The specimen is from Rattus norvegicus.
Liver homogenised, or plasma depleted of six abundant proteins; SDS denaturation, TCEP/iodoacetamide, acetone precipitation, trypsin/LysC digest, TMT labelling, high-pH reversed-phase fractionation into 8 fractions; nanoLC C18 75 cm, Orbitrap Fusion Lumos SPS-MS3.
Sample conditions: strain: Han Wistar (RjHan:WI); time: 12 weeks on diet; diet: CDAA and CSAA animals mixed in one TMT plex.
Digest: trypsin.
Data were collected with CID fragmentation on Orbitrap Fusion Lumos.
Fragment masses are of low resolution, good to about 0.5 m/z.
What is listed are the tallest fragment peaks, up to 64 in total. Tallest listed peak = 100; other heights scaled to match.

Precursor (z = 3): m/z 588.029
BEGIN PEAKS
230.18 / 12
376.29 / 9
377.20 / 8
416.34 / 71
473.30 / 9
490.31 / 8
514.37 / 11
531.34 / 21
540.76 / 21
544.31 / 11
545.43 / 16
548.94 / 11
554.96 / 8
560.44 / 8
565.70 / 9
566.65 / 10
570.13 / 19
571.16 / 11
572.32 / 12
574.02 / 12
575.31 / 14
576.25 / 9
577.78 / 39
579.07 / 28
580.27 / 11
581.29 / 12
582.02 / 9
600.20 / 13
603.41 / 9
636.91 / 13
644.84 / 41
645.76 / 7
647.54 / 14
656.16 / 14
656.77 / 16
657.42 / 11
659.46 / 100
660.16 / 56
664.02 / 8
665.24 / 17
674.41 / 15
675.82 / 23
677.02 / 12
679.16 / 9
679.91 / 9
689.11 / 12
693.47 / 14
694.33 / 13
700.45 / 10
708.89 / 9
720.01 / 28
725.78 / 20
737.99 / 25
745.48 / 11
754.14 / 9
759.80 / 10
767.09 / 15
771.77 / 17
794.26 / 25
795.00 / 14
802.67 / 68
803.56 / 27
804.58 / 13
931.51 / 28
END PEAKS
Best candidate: (tmt)-FILAAADK(tmt)WLR, probability 99%
Mods: a TMT 6/10/11-plex tag on the N-terminus and a TMT 6/10/11-plex tag on K8
Molecular formula: C79[13C]8H138N18[15N]2O18
Bonds covered: 8 of 10
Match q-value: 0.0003
Organism: Rattus norvegicus
Precursor neutral mass: 1761.065 Da
Specificity: one end was not made by the enzyme
Residues whose order the peaks leave open: A6-D7, L10-R11
Assignments: y4²⁺ (416.34), b8²⁺ (644.84), b7 (931.51), b9²⁺ (737.99), b4 (674.41), y10²⁺ (693.47), y9²⁺ (636.91), b5 (745.48), b3 (603.41), b2 (490.31)